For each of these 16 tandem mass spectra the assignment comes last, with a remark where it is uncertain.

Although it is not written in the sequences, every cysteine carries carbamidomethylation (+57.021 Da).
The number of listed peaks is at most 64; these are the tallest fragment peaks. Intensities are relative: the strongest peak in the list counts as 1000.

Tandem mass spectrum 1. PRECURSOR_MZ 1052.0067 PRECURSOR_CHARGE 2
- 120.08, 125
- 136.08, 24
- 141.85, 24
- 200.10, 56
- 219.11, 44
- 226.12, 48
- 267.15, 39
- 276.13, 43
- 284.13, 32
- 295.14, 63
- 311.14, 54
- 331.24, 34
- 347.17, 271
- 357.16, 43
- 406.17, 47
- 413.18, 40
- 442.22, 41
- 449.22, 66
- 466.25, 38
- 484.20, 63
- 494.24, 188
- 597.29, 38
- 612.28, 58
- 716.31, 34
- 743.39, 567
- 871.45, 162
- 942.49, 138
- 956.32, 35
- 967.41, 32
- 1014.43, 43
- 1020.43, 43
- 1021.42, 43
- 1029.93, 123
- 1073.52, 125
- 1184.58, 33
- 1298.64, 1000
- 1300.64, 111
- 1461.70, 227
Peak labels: 120.08 = immonium F; 136.08 = immonium Y; 200.10 = internal-AQ; 219.11 = b2+; 226.12 = internal-PQ; 267.15 = internal-FF-CO; 276.13 = internal-QF; 284.13 = internal-PAD; 295.14 = internal-FF; 311.14 = internal-FY; 331.24 = y3+; 347.17 = b3+; 466.25 = a4+; 484.20 = internal-PADEA; 494.24 = b4+; 597.29 = internal-PADEAL; 743.39 = y7+; 871.45 = y9+; 942.49 = y10+; 1073.52 = y11+; 1298.64 = y13+; 1461.70 = y14+
Proposed peptide: FAQFFYPQMAGAPADEALK picked at isotope +1 (confidence 99%)
Mods: none
Measured neutral mass: 2101.999 Da (M+1 peak)

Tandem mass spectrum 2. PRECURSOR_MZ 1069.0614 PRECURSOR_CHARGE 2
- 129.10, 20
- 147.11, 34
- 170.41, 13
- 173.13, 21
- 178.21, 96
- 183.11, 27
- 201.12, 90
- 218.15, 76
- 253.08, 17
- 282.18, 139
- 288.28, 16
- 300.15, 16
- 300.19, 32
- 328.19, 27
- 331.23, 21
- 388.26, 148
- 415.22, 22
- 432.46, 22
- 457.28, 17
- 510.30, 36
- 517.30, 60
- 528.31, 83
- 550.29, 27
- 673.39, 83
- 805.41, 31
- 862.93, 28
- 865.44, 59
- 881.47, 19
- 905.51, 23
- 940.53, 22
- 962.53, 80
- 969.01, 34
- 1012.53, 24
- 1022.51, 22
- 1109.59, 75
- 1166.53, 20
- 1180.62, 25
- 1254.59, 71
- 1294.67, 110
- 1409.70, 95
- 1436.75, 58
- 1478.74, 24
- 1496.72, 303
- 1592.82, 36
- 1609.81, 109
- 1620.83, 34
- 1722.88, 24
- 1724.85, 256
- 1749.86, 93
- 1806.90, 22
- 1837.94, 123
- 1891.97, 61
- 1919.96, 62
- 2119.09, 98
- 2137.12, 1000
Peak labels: no assignments
Proposed peptide: unidentified
Measured neutral mass: 2136.108 Da

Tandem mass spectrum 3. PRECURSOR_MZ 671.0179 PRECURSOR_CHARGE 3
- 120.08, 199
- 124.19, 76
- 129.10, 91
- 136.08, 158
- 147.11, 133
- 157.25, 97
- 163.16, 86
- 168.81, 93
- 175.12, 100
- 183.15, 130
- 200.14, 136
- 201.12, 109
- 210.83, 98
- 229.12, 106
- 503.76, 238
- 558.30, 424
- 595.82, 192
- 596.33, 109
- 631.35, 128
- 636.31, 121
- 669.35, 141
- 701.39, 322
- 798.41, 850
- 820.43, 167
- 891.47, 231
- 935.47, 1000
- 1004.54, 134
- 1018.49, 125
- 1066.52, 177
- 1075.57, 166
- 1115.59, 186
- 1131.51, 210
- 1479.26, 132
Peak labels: 129.10 = y1-H2O+; 147.11 = y1+; 503.76 = b9++; 595.82 = b11++; 636.31 = y5+; 798.41 = b7+; 820.43 = y7+; 891.47 = y8+; 935.47 = b8+; 1004.54 = y9+; 1075.57 = y10+
Proposed peptide: RNSPTLEHALAAITECVK picked at isotope +1 (confidence 90%)
Mods: only the fixed ones
Measured neutral mass: 2010.032 Da (M+1 peak)

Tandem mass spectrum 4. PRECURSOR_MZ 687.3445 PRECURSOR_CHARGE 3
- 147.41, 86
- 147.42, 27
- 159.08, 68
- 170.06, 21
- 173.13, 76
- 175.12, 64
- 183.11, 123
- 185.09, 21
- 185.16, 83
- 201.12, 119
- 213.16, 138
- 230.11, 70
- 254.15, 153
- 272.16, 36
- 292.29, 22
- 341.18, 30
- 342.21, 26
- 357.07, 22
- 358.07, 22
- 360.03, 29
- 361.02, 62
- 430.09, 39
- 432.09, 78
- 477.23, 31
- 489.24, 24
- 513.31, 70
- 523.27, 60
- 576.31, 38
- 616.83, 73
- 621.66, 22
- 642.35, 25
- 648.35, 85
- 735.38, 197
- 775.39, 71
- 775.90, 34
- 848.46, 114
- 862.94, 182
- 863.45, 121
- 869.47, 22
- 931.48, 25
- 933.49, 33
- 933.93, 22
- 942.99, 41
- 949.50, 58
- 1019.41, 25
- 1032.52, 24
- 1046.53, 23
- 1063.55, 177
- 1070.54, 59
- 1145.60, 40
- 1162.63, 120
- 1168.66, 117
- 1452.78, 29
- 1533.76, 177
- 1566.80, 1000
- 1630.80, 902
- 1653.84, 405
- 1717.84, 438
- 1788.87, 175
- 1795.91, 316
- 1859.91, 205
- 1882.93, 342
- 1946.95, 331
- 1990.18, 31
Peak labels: 173.13 = a2+; 175.12 = y1+; 183.11 = b2-H2O+; 201.12 = b2+; 230.11 = internal-SAA; 254.15 = b3-H2O+; 272.16 = b3+; 513.31 = y4+; 616.83 = y9++; 1168.66 = y9-CH4SO+; 1533.76 = y12+; 1566.80 = y13-CH4SO+; 1630.80 = y13+; 1653.84 = y14-CH4SO+; 1717.84 = y14+; 1788.87 = y15+; 1795.91 = y16-CH4SO+; 1859.91 = y16+; 1882.93 = y17-CH4SO+; 1946.95 = y17+
Proposed peptide: ISAASPGEDW(+31.99)M(+15.99)VVRPLQR (confidence 85%)
Mods: dioxidation on W10 and oxidation on M11
Measured neutral mass: 2059.012 Da

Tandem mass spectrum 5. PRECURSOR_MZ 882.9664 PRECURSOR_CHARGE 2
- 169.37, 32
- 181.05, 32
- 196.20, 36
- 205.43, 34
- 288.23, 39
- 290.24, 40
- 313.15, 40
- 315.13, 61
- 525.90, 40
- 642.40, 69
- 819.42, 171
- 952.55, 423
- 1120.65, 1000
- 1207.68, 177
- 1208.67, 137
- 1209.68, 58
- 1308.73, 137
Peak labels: 315.13 = b4+; 642.40 = y6+; 952.55 = y10+; 1120.65 = y12+; 1207.68 = y13+; 1308.73 = y14+
Proposed peptide: AAN(+0.98)GAATSPAPAAAPALSVR (confidence 90%)
Mods: deamidation on N3
Measured neutral mass: 1763.918 Da

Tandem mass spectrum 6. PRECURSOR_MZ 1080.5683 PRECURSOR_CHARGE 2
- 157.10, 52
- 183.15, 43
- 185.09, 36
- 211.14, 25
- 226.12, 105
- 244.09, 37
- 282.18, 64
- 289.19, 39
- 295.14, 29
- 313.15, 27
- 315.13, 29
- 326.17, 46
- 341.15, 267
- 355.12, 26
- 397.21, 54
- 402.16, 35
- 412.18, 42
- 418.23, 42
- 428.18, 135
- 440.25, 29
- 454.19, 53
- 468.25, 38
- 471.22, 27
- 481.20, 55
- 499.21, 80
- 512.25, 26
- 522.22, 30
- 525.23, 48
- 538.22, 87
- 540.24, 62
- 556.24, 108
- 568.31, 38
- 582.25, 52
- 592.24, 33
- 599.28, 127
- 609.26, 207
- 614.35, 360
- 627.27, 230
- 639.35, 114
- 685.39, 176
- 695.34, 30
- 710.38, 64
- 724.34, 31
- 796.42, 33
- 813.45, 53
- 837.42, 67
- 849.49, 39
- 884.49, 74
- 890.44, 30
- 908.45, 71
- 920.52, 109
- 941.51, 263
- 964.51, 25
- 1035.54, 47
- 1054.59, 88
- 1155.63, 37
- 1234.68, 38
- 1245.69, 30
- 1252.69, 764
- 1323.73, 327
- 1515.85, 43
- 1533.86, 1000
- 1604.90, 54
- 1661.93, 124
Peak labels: 157.10 = a2+; 183.15 = internal-PI-CO; 185.09 = b2+; 211.14 = internal-PI; 226.12 = internal-PQ; 244.09 = internal-QD; 282.18 = internal-API; 289.19 = y3+; 295.14 = b3-H2O+; 313.15 = b3+; 315.13 = internal-QDA; 326.17 = internal-PVE; 341.15 = internal-PQD; 397.21 = internal-APVE; 412.18 = internal-PQDA; 418.23 = y4+; 428.18 = b4+; 440.25 = internal-PTIGA; 468.25 = internal-PVEAA; 471.22 = a5+; 481.20 = b5-H2O+; 499.21 = b5+; 538.22 = b6-H2O+; 540.24 = internal-PQDAGA; 556.24 = b6+; 568.31 = internal-PTIGAQ; 599.28 = a7+; 609.26 = b7-H2O+; 614.35 = y6+; 627.27 = b7+; 685.39 = y7+; 796.42 = y8-NH3+; 813.45 = y8+; 837.42 = b9+; 884.49 = y9+; 890.44 = b10-H2O+; 908.45 = b10+; 941.51 = y10+; 1054.59 = y11+; 1155.63 = y12+; 1234.68 = y13-H2O+; 1252.69 = y13+; 1323.73 = y14+; 1515.85 = y16-H2O+; 1533.86 = y16+; 1604.90 = y17+; 1661.93 = y18+
Proposed peptide: SPQDAGAPIAPTIGAQAPVEAAK (confidence 99%)
Mods: none
Measured neutral mass: 2159.122 Da

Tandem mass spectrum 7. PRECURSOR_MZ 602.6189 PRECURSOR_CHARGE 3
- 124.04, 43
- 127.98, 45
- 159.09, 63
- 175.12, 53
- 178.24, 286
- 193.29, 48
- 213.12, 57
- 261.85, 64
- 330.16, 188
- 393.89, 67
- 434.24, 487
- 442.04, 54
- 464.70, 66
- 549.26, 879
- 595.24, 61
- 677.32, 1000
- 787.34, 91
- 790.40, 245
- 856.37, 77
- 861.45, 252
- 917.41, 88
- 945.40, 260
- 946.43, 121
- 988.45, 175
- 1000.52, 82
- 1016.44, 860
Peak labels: 159.09 = immonium W; 175.12 = y1+; 330.16 = y6-H2O++; 434.24 = y4+; 549.26 = y5+; 677.32 = y6+; 787.34 = b6+; 790.40 = y7+; 856.37 = b7-H2O+; 861.45 = y8+; 917.41 = a8+; 945.40 = b8+; 988.45 = a9+; 1016.44 = b9+
Proposed peptide: ARDEWESAALQN(+0.98)ASTR (confidence 90%)
Mods: deamidation on N12
Measured neutral mass: 1804.835 Da

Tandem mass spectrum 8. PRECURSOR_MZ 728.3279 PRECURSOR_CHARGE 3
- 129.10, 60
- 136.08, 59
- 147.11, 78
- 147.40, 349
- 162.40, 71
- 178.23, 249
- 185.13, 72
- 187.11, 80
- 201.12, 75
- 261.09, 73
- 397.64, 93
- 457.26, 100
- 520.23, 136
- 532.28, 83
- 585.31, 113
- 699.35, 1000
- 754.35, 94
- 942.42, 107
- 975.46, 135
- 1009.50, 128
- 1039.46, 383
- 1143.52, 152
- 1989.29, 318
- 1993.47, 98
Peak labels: 129.10 = y1-H2O+; 147.11 = y1+; 520.23 = y9++; 585.31 = b6+; 699.35 = b7+; 754.35 = y6+; 942.42 = y8+; 975.46 = y9-CH4SO+; 1039.46 = y9+; 1143.52 = b11+
Proposed peptide: RAAASQNPMTDPGMMTDM(+15.99)LK picked at isotope +1 (confidence 45%) or RAAASQNPMTDPGMM(+15.99)TDMLK picked at isotope +1 (confidence 35%) or RAAASQNPMTDPGM(+15.99)MTDMLK picked at isotope +1 (confidence 5%)
Measured neutral mass: 2181.962 Da (M+1 peak)

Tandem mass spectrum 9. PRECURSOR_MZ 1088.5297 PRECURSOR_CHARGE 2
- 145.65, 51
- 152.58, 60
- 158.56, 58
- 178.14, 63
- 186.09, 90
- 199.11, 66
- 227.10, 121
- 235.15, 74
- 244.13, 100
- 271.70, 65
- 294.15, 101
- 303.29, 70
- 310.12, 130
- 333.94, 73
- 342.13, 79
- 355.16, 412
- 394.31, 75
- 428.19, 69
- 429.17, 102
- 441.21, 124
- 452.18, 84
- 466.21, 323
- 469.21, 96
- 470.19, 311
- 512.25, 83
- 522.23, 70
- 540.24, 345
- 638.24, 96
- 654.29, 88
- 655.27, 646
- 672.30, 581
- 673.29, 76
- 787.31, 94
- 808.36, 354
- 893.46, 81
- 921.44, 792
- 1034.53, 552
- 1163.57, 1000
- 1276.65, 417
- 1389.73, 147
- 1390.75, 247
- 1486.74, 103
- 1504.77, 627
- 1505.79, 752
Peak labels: 186.09 = y2-H2O+; 199.11 = internal-PE-CO; 227.10 = internal-PE; 294.15 = b3+; 310.12 = internal-HGD; 355.16 = internal-PEQ; 428.19 = y4-H2O+; 429.17 = y4-NH3+; 466.21 = b5+; 540.24 = internal-PEQNA; 654.29 = y6-H2O+; 655.27 = y6-NH3+; 672.30 = y6+; 787.31 = y7+; 808.36 = b9+; 921.44 = b10+; 1034.53 = b11+; 1163.57 = b12+; 1276.65 = b13+; 1389.73 = b14+; 1486.74 = b15-H2O+; 1504.77 = b15+
Proposed peptide: GVHGDPSSALLELLDPEQNAN (confidence 90%)
Mods: none
Measured neutral mass: 2175.045 Da

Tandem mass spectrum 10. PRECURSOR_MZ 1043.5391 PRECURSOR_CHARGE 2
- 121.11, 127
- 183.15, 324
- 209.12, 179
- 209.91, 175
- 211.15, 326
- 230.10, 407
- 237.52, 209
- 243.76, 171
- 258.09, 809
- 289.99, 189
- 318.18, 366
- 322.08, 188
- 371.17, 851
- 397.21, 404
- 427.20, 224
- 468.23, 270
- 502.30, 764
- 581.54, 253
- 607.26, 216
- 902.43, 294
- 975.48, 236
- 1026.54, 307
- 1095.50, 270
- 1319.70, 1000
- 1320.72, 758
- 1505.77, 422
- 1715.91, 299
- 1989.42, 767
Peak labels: 183.15 = a2+; 211.15 = b2+; 230.10 = internal-PC-CO; 258.09 = internal-PC; 318.18 = y3+; 371.17 = b3+; 397.21 = internal-PIGE; 468.23 = b4+; 502.30 = y5+; 1319.70 = y12+; 1505.77 = y14+; 1715.91 = y16+
Proposed peptide: IPCPIGEPTEFMLVALGNK (confidence 90%)
Mods: only the fixed ones
Measured neutral mass: 2085.064 Da

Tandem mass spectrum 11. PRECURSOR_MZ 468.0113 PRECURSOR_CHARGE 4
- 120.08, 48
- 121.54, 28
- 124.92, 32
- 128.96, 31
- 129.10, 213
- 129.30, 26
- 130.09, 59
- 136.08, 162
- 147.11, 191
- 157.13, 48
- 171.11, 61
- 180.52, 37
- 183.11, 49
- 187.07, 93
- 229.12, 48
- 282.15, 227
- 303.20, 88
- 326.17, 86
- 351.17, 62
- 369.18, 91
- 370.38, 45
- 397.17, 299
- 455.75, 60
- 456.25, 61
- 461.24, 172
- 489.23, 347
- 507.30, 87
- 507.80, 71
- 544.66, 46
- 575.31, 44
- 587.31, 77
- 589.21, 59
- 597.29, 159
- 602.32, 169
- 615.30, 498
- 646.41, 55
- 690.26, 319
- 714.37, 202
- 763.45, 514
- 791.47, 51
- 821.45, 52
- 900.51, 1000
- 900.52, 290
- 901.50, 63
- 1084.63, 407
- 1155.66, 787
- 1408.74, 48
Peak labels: 129.10 = y1-H2O+; 130.09 = y1-NH3+; 147.11 = y1+; 171.11 = internal-VA; 229.12 = internal-LD; 303.20 = y3+; 507.30 = y9++; 597.29 = b5-H2O+; 615.30 = b5+; 714.37 = b6+; 763.45 = y7+; 900.51 = y8+; 1084.63 = y10+; 1155.66 = y11+
Proposed peptide: KLDEEVAALHLD(-18.01)HLGVK (confidence 85%)
Mods: dehydration on D12
Measured neutral mass: 1868.016 Da

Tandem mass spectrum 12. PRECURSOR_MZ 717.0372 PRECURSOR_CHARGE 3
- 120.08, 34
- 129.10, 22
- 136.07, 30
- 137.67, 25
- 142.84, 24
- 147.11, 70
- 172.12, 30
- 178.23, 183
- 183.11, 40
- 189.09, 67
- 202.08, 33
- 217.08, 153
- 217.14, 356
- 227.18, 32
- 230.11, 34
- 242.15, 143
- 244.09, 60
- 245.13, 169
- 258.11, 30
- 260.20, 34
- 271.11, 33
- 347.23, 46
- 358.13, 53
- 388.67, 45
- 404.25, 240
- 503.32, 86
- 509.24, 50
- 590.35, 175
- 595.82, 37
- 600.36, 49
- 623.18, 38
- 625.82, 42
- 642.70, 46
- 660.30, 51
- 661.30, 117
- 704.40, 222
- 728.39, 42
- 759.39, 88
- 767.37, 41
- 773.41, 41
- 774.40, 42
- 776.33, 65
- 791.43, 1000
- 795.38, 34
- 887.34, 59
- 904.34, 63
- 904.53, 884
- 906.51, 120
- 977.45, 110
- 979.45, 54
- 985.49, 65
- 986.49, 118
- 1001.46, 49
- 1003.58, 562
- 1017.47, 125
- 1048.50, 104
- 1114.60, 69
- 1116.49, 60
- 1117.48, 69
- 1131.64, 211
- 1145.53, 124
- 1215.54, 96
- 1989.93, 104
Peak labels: 129.10 = y1-H2O+; 147.11 = y1+; 202.08 = internal-SN; 217.14 = a2+; 242.15 = internal-QL; 244.09 = internal-DQ; 245.13 = b2+; 260.20 = y2+; 347.23 = y3+; 404.25 = y4+; 503.32 = y5+; 590.35 = y6+; 661.30 = b6+; 704.40 = y7+; 773.41 = y8-H2O+; 774.40 = y8-NH3+; 776.33 = b7+; 791.43 = y8+; 1003.58 = y10+; 1017.47 = b9+; 1114.60 = y11-NH3+; 1131.64 = y11+; 1145.53 = b10+
Proposed peptide: MLSSQNDQLQVISNSVGSLK picked at isotope +1 (confidence 99%)
Mods: none
Measured neutral mass: 2148.090 Da (M+1 peak)

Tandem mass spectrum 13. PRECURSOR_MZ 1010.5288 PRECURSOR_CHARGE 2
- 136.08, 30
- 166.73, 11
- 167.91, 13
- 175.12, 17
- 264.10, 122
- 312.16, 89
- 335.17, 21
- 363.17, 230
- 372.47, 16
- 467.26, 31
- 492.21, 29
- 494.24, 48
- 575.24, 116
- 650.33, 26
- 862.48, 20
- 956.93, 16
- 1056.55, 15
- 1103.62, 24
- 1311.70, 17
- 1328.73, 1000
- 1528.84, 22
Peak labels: 136.08 = immonium Y; 175.12 = y1+; 264.10 = b2+; 335.17 = a3+; 363.17 = b3+; 467.26 = internal-PQLQ; 492.21 = b4+; 494.24 = y4+; 575.24 = b5-H2O+; 650.33 = y6+; 862.48 = y8+; 1103.62 = y10+; 1311.70 = y12-NH3+; 1328.73 = y12+; 1528.84 = y14+
Proposed peptide: (+43.01)-GYVETVPQLQVLGVGFDR (confidence 85%)
Mods: carbamylation on the N-terminus
Measured neutral mass: 2019.043 Da

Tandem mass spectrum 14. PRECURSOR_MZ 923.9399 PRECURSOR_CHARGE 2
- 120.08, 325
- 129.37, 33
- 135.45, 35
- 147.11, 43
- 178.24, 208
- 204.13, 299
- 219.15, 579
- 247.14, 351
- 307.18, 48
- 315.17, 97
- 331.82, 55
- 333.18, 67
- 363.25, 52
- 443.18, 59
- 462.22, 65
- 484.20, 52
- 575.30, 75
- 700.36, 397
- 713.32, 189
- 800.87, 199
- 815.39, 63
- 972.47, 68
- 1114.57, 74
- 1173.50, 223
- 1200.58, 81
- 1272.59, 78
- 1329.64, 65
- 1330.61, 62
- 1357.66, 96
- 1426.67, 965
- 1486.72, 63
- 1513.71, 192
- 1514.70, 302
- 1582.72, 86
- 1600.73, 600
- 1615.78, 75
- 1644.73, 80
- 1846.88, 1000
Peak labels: 120.08 = immonium F; 147.11 = y1+; 204.13 = y2+; 219.15 = a2+; 247.14 = b2+; 315.17 = y3-H2O+; 333.18 = y3+; 462.22 = y4+; 575.30 = y5+; 800.87 = y14++; 972.47 = y8+; 1173.50 = b10+; 1200.58 = y10+; 1272.59 = b11+; 1329.64 = y11+; 1426.67 = y12+; 1513.71 = y13+; 1514.70 = b13+; 1582.72 = y14-H2O+; 1600.73 = y14+; 1846.88 = precursor+
Proposed peptide: FVSSPEEVFEVIEEGK + a sodium ion in place of a proton (+21.982 Da) (site open) (confidence 90%)
Measured neutral mass: 1845.865 Da

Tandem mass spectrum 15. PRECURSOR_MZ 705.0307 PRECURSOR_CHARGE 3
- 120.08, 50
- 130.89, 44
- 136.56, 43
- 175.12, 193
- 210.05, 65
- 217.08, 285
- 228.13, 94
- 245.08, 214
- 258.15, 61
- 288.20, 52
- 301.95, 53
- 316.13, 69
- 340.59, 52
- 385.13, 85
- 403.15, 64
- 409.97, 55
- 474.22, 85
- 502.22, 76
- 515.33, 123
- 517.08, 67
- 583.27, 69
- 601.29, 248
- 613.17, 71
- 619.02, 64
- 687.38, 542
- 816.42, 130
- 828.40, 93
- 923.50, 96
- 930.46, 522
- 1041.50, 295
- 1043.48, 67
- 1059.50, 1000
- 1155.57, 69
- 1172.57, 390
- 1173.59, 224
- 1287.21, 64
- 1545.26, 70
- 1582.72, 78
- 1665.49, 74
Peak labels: 175.12 = y1+; 217.08 = a2+; 228.13 = internal-IN; 245.08 = b2+; 258.15 = internal-TGV; 288.20 = y2+; 385.13 = b4-H2O+; 403.15 = b4+; 474.22 = a5+; 502.22 = b5+; 515.33 = y4+; 583.27 = b6-H2O+; 601.29 = b6+; 687.38 = y6+; 816.42 = y7+; 828.40 = b8+; 930.46 = y8+; 1041.50 = y9-H2O+; 1059.50 = y9+; 1155.57 = y10-NH3+; 1172.57 = y10+
Proposed peptide: DETGVVINIIENEGN(+0.98)NIIR (confidence 95%)
Mods: deamidation on N15
Measured neutral mass: 2112.070 Da

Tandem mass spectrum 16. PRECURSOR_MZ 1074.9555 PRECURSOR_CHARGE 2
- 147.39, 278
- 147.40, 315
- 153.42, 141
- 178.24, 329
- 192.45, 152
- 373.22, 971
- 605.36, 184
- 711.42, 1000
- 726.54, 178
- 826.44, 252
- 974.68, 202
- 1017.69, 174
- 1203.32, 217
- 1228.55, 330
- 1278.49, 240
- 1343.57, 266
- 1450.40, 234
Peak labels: 373.22 = y3+; 711.42 = y7+; 826.44 = y8+; 1228.55 = y12+; 1343.57 = y13+
Proposed peptide: IDPAM(+15.99)DFDGDDDN(+0.98)GPALPTR (confidence 80%) or IDP(+15.99)AMDFDGDDDN(+0.98)GPALPTR (confidence 5%)
Measured neutral mass: 2147.896 Da

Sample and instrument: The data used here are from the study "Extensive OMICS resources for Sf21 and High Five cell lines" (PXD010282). The study covers Spodoptera frugiperda and Trichoplusia ni. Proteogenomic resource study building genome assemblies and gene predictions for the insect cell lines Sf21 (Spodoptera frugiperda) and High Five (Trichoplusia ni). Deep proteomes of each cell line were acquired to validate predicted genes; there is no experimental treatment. Digest: trypsin. Note that fragments of known charge are reported as if singly charged.